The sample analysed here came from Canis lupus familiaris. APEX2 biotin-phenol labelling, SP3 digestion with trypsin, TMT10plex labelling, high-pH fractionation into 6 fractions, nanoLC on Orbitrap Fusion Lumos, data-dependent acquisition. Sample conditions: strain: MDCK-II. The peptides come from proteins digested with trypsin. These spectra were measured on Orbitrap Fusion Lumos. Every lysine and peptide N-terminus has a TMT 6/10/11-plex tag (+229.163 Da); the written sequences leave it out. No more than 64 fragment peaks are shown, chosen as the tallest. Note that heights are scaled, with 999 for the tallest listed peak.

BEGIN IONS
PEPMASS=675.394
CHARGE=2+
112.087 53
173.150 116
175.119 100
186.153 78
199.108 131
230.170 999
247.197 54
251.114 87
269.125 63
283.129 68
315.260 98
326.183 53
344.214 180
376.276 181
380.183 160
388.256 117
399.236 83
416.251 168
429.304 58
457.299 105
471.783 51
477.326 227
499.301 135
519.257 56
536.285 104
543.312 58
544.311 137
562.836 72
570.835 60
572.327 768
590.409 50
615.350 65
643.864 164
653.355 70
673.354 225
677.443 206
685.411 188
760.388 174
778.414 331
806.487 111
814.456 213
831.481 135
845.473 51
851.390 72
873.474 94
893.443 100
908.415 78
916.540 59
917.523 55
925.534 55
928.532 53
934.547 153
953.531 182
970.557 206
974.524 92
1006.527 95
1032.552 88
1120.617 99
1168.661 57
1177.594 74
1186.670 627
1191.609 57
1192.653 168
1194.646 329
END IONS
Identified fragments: cleaved tag = 230.170 | y1 = 376.276 | a1 = 388.256 | b1 = 416.251 | y2 = 477.326 | b2 = 544.311 | y3 = 590.409 | b3 = 673.354 | y4 = 677.443 | b4 = 760.388 | y5 = 806.487 | a5 = 845.473 | b5 = 873.474 | y6-H2O = 916.540 | y6-NH3 = 917.523 | y6 = 934.547 | b6 = 974.524
Likeliest peptide: WQESITK (prob. 0.99)
Modified residues: only the fixed ones; Elemental formula: C56[13C]8H102N12[15N]2O17; Matched intensity: 33%; Bonds covered: 6 of 6; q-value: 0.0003